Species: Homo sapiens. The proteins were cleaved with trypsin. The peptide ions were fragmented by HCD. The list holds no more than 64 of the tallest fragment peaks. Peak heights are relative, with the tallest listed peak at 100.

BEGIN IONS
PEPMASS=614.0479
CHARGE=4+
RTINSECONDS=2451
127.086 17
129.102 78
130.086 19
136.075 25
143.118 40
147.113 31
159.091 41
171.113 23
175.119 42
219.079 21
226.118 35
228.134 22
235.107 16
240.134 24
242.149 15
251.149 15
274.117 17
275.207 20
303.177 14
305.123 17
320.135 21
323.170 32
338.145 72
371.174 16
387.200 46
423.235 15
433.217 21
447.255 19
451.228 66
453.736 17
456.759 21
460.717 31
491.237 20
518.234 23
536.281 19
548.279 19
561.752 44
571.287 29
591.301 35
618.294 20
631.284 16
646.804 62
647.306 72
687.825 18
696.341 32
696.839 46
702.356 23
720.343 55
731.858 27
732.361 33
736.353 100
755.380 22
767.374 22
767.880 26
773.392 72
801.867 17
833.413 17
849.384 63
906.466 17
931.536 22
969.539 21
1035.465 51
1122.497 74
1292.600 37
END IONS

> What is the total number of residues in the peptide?
The peptide is 22 residues long.

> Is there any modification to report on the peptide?
Affirmative: oxidation on M9 and carbamidomethylation on C19.

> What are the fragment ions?
  143.118 internal-AV-CO
  159.091 imm(W)
  171.113 internal-AV
  175.119 y1
  219.079 internal-AM(ox)
  226.118 b4²⁺
  228.134 internal-AVG
  242.149 internal-AAV
  251.149 internal-HL
  274.117 internal-SW
  303.177 y2
  320.135 b3-H2O
  323.170 b6²⁺
  338.145 b3
  387.200 b8²⁺
  423.235 a4
  433.217 b4-H2O
  451.228 b4
  460.717 b9²⁺
  518.234 y7²⁺
  548.279 b5
  561.752 y8²⁺
  591.301 y4
  618.294 y9²⁺
  646.804 y10²⁺
  647.306 y10²⁺ isotope
  687.825 y11-NH3²⁺
  696.341 y11²⁺
  696.839 y11²⁺ isotope
  702.356 b7
  720.343 y5
  731.858 y12²⁺
  732.361 y12²⁺ isotope
  755.380 b8-H2O
  767.374 y13²⁺
  767.880 y13²⁺ isotope
  773.392 b8
  849.384 y6
  1035.465 y7
  1122.497 y8
  1292.600 y10

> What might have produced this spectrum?
  EAHLPPGAM(ox)AAVGLSWEEC(cam)KQR, 0.99

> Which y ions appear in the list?
y1, y2, y4, y5, y6, y7, y8, y9, y10, y11, y12 and y13.

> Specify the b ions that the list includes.
b3, b4, b5, b6, b7, b8 and b9.

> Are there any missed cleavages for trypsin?
1 left uncut: after K20.